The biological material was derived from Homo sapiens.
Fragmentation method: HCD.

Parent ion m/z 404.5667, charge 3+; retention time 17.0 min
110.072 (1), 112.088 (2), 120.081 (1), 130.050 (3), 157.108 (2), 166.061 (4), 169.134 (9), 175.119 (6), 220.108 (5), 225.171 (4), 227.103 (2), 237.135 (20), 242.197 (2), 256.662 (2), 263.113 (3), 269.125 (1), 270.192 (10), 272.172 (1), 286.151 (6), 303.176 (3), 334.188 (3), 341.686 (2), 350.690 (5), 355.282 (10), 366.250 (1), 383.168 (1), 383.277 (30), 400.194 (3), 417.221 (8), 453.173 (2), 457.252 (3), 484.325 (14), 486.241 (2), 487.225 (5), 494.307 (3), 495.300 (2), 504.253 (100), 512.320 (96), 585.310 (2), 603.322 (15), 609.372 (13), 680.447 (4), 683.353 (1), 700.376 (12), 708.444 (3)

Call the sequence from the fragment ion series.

The precursor ion (m/z 404.5667, charge 3+) has a neutral mass of 1210.678 Da.

y series, reading in from the C-terminus, initial value water plus a proton (19.018):
y1 175.119: +156.101 = R
y2 303.176: +128.057 = Q
y3 417.221: +114.045 = N
y4 504.253: +87.032 = S
y5 603.322: +99.069 = V
y6 700.376: +97.054 = P
From the final y ion to the whole peptide (MH+): 511.31 = a stretch that the mass alone does not identify

b ladder from the N-terminus, baseline proton = 1.007:
b2 270.192: +269.185 = perhaps L/I + R (order unknown)
b3 383.277: +113.085 = L/I
b4 512.320: +129.043 = E
b5 609.372: +97.052 = P
b6 708.444: +99.072 = V

Result: [269.185 Da]LEPVSNQR, incomplete where a mass is shown. Any L could be I.

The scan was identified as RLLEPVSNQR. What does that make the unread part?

The gap of 269.185 is RL, calculated 269.185.
The whole peptide comes to 1210.678 Da, against 1210.678 measured.

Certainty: confident, 99%
Fragment matches: 175.119 y1 | 303.176 y2 | 417.221 y3 | 504.253 y4 | 603.322 y5 | 700.376 y6 | 350.690 y6++ | 270.192 b2 | 383.277 b3 | 512.320 b4 | 256.662 b4++ | 609.372 b5 | 708.444 b6 | 157.108 y1-H2O | 286.151 y2-NH3 | 400.194 y3-NH3 | 486.241 y4-H2O | 487.225 y4-NH3 | 585.310 y5-H2O | 683.353 y6-NH3 | 341.686 y6-H2O++ | 366.250 b3-NH3 | 494.307 b4-H2O | 242.197 a2 | 355.282 a3 | 484.325 a4 | 680.447 a6 | 227.103 int(EP) | 112.088 immonium R-NH3